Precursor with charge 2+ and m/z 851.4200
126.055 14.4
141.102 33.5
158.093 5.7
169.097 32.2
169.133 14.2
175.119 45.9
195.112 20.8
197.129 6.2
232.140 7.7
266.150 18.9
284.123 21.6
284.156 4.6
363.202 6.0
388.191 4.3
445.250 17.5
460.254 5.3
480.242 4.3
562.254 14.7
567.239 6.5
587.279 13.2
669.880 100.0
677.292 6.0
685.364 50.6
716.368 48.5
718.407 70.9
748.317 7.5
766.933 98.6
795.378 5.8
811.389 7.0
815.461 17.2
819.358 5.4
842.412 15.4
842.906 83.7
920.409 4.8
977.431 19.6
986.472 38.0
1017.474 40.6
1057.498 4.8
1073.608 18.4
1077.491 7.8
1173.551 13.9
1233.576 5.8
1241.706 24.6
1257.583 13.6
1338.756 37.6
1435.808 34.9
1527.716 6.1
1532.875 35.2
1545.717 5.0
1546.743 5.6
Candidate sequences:
- RLGAATDWDAAEQAAR | good, 90%
Formula: C71H112N24O25; Theoretical neutral mass: 1700.8230 Da; Explained intensity: 33%; Protein: Adenosine deaminase (FRAAL1027, Q0RRX3); Location: 335-350; Organism: Frankia alni; Measured neutral mass: 1700.825 Da; Order not fixed by the main ion series: L2-D7, W8-D9, A11-E12, Q13-A15
Annotated peaks:
| m/z | ion |
|---|---|
| 842.91 | prec-NH3^2 |
| 685.36 | b7 |
| 716.37 | y7 |
| 175.12 | y1 |
| 1017.47 | y9 |
| 986.47 | b9 |
| 445.25 | y4 |
| 842.41 | prec-H2O^2 |
| 1257.58 | b12 |
| 1527.72 | b15 |
| 158.09 | y1-NH3 |
| 1545.72 | y15 |
| 1057.50 | b10 |

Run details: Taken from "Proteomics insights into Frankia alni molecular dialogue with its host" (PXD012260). Source organism: Frankia alni ACN14a. Conditions of this sample: strain: ACN14a. Digestion enzyme: trypsin. The measurements were made on Q Exactive.